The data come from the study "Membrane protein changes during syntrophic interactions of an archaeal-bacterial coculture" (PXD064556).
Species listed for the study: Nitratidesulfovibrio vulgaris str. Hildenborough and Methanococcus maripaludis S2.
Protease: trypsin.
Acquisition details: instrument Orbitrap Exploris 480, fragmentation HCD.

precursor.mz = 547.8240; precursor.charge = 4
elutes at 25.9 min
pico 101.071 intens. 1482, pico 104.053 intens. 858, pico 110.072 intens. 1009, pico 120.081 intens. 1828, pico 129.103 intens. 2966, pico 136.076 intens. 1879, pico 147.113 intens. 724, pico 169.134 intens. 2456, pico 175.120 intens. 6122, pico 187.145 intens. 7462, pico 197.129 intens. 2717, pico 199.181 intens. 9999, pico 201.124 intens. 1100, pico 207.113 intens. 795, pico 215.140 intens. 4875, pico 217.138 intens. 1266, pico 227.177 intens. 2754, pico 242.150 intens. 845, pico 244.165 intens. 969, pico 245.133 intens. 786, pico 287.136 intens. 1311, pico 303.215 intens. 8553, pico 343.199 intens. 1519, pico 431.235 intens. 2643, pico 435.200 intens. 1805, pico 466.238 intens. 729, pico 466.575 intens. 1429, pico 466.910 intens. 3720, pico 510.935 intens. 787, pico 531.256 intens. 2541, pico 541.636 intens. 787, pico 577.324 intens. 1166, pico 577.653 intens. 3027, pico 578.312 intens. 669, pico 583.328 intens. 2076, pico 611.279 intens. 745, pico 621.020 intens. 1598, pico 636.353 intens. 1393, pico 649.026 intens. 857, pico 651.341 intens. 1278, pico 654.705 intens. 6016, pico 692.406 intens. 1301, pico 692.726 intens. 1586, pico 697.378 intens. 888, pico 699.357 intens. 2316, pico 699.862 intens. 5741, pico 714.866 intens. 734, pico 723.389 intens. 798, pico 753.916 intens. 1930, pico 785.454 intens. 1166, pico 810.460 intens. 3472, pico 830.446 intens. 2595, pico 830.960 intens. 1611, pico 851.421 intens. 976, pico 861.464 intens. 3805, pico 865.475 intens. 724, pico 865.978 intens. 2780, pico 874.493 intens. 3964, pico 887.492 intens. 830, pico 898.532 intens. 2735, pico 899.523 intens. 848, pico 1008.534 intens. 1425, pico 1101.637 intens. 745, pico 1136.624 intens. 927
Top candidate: IITIQLNQKKFPQFADKR
Confidence in the match: 0.99
Modified residues: none; Molecular formula: C101H166N28O26; Monoisotopic mass: 2187.2528 Da; Precursor mass error: +6.4 ppm; Matched intensity: 58%; From protein: Oligopeptide/dipeptide ABC transporter, periplasmic oligopeptide/dipeptide-binding protein (DVU_0169, Q72FP4); Position in protein: 275-292; Precursor neutral mass: 2187.267 Da; Order not shown by the fragments: N7-K9, P12-Q13, F14-D16
Identified fragments: 199.181 = a2 | 303.215 = y2 | 187.145 = int(IT-CO) | 175.120 = y1 | 654.705 = y16+++ | 215.140 = int(IT) | 874.493 = y14++ | 861.464 = y7 | 810.460 = y13++ | 865.978 = y14-NH3++ | 227.177 = b2 | 197.129 = int(IT-H2O) | 431.235 = y7++ | 583.328 = y14+++ | 753.916 = y12++ | 120.081 = imm(F) | 621.020 = y15+++ | 343.199 = int(TIQ) | 101.071 = imm(Q) | 1008.534 = y8 | 636.353 = y5 | 692.406 = y17+++ | 1136.624 = y9 | 242.150 = int(IQ) | 865.475 = y14-H2O++